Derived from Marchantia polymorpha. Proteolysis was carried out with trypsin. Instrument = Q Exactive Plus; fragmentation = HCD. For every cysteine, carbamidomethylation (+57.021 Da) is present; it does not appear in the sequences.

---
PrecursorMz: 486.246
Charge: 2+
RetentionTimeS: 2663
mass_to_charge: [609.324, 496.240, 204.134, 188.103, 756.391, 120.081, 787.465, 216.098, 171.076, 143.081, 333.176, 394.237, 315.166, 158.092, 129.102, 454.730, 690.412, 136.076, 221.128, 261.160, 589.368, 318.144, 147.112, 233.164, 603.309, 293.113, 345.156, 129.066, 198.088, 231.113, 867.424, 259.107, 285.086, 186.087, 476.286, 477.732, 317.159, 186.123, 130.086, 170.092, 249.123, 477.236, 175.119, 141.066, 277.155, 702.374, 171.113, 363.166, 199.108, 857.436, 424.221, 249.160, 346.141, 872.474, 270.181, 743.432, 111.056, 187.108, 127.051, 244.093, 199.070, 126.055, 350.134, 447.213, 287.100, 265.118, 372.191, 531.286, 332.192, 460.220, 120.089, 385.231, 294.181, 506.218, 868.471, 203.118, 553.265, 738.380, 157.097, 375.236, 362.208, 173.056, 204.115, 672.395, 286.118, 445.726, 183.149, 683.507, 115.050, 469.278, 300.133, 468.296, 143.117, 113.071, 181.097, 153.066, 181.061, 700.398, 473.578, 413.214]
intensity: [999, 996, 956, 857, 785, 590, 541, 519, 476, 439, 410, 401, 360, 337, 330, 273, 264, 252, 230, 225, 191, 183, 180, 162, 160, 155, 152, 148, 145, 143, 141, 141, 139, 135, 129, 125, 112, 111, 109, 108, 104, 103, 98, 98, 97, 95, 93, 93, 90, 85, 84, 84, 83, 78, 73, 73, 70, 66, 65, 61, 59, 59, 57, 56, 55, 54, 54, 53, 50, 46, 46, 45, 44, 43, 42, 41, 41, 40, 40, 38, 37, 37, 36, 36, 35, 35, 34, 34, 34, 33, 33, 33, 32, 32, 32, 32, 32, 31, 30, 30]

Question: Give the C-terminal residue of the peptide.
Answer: Lysine, K.

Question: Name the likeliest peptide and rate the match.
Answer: NTFLYEGK
Match probability: 0.99
Other candidates: none in contention

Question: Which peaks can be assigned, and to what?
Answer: Imm-F = 120.081; y1-H2O+ = 129.102; y1-NH3+ = 130.086; Imm-Y = 136.076; y1+ = 147.112; y2-H2O+ = 186.123; y2-NH3+ = 187.108; a2+ = 188.103; b2-H2O+ = 198.088; b2-NH3+ = 199.070; y2+ = 204.134; b2+ = 216.098; int(TF-CO) = 221.128; int(TF-H2O) = 231.113; int(FL-CO) = 233.164; int(TF) = 249.123; int(LY-CO) = 249.160; int(FL) = 261.160; int(YE-CO) = 265.118; int(LY) = 277.155; int(YE) = 293.113; y3-H2O+ = 315.166; y3+ = 333.176; b3-H2O+ = 345.156; b3-NH3+ = 346.141; int(YEG) = 350.134; int(TFL) = 362.208; b3+ = 363.166; int(FLY) = 424.221; parent-H2O++ = 477.236; parent-NH3++ = 477.732; y4+ = 496.240; int(FLYE) = 553.265; y5+ = 609.324; y6-H2O+ = 738.380; y6+ = 756.391; y7+ = 857.436

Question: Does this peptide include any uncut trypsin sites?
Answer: The peptide contains none.

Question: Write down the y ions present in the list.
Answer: y1, y2, y3, y4, y5, y6 and y7.